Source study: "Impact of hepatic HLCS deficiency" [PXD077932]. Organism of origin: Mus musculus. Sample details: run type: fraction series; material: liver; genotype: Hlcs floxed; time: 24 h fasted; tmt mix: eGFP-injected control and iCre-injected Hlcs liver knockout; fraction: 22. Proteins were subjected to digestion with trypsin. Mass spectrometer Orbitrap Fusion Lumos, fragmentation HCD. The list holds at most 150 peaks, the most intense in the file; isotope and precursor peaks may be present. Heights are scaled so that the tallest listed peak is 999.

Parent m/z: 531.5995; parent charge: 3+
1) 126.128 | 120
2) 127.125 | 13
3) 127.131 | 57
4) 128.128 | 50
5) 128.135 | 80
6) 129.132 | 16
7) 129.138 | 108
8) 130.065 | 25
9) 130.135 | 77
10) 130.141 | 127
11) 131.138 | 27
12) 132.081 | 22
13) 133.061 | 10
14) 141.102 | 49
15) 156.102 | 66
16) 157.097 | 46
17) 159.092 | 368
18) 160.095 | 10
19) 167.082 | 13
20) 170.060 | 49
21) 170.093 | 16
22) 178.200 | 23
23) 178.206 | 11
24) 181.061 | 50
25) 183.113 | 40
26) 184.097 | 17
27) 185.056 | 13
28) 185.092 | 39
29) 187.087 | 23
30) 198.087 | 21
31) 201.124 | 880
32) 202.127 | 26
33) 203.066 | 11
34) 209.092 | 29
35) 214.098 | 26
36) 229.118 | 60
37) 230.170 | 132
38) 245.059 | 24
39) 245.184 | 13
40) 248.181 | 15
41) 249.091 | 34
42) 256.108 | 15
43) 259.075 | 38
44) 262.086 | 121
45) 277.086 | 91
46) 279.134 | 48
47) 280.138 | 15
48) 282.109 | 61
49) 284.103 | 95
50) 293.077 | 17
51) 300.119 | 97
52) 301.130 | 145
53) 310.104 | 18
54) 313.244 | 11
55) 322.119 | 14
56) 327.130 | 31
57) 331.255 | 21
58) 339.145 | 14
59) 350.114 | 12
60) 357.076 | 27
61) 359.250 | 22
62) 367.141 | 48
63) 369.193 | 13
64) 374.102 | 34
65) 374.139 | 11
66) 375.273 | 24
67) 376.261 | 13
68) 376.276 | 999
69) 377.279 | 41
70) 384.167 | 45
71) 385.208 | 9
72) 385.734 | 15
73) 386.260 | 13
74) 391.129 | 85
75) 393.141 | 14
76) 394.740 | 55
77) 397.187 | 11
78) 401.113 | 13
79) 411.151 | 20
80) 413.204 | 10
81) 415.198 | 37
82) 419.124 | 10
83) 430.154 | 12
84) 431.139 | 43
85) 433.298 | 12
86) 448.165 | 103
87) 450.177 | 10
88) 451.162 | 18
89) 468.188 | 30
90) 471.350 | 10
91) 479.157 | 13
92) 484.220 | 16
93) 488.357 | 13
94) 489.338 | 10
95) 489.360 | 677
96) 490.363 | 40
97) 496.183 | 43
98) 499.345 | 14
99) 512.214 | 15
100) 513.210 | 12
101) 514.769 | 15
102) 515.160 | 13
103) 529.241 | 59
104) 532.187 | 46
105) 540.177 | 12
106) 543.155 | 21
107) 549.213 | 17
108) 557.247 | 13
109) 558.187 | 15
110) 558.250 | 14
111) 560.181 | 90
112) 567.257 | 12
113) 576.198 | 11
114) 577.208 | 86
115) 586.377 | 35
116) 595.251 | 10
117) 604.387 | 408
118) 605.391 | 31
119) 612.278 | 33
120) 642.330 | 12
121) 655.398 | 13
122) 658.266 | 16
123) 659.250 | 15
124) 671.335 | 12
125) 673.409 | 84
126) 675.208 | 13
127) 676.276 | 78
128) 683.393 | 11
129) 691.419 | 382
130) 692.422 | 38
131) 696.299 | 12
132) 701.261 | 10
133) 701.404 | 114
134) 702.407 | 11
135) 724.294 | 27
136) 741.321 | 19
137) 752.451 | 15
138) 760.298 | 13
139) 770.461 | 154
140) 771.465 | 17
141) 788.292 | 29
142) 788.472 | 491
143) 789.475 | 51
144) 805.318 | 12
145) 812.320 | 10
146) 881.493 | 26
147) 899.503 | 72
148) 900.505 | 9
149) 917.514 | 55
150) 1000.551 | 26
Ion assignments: 376.28: y1 +K(tmt), 489.36: y2 +L, 245.18: y2^2, 604.39: y3 +D, 691.42: y4 +S, 788.47: y5 +P, 394.74: y5^2, 917.51: y6 +E, 229.12: b2 +DI, 415.20: b3 +W, 529.24: b4 +N, 676.28: b5 +M(ox), 805.32: b6 +E, 359.25: y1-17, 471.35: y2-18, 586.38: y3-18, 673.41: y4-18, 770.46: y5-18, 385.73: y5-18^2, 899.50: y6-18, 1000.55: y7-64, 397.19: b3-18, 512.21: b4-17, 612.28: b5-64, 658.27: b5-18, 659.25: b5-17, 741.32: b6-64, 788.29: b6-17, 201.12: a2, 157.10: PS-28 internal, 167.08: PS-18 internal, 185.06: SD-18 internal, 185.09: PS internal, 203.07: SD internal, 249.09: M(ox)E-28 internal, 259.08: M(ox)E-18 internal, 262.09: NM(ox) internal, 277.09: M(ox)E internal, 282.11: PSD-18 internal, 300.12: PSD internal, 301.13: WN internal, 374.14: M(ox)EP internal, 391.13: NM(ox)E internal, 413.20: PSDL internal, 448.17: WNM(ox) internal, 577.21: WNM(ox)E internal, 159.09: imm(W), 230.17: whole tag, 126.13: reporter, 127.13: reporter, 127.13: reporter, 128.13: reporter, 128.14: reporter, 129.13: reporter, 129.14: reporter, 130.14: reporter, 130.14: reporter, 131.14: reporter, 160.10: imm(W) iso1, 202.13: a2 iso1, 377.28: y1 iso1, 490.36: y2 iso1, 605.39: y3 iso1, 692.42: y4 iso1, 771.47: y5-18 iso1, 789.48: y5 iso1, 900.51: y6-18 iso1
Top hit: DIWNM(ox)EPSDLK(tmt)
Certainty: 99%
PTMs: oxidation on M5 and a TMT 6/10/11-plex tag on K11; Molecular formula: C67[13C]4H110N15[15N]O23S; Calculated mass: 1591.7755 Da; Mass error: +0.7 ppm; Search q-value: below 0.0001; Protein: Glycogen phosphorylase, liver form (Pygl, Q9ET01); Organism: Mus musculus; Residues the ladder does not order: D1-I2